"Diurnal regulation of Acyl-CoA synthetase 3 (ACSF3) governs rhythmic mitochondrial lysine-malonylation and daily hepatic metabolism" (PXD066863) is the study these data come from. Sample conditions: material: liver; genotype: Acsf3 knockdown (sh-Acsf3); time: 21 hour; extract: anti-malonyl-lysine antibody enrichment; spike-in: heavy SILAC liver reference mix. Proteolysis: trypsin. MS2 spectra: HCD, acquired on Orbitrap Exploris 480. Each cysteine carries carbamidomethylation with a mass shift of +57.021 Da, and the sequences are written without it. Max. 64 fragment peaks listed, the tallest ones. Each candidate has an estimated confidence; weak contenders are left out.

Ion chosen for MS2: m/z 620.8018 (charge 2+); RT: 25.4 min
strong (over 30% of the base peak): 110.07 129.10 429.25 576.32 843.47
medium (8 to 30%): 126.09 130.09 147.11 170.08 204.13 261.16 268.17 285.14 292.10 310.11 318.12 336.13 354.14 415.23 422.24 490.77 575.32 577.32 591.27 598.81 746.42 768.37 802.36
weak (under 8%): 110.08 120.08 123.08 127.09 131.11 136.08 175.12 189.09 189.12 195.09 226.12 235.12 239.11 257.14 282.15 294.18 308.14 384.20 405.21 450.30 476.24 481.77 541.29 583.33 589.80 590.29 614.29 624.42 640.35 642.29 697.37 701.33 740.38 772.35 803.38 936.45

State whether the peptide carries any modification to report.
Yes, modified as follows: malonylation on K5.

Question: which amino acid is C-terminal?
Lysine [K].

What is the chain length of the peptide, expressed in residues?
11 residues.

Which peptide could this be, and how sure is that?
#1 DTHPK[+86.0004]FPAGGK (confidence 0.99)

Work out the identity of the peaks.
110.07 immonium H, 429.25 y5, 576.32 y6, 129.10 y1-H2O, 354.14 b3, 261.16 y3, 147.11 y1, 336.13 b3-H2O, 204.13 y2, 130.09 y1-NH3, 120.08 immonium F, 226.12 int PAG, 189.09 a2

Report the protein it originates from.
NADH-cytochrome b5 reductase 3 (Cyb5r3, Q9DCN2), residues 116 to 126.

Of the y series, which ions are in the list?
y1, y2, y3, y5 and y6.

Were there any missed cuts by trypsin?
Count: 0.

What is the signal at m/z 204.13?
The m/z 204.13 peak is y2, meaning the last 2 residues (GK), charge 1+.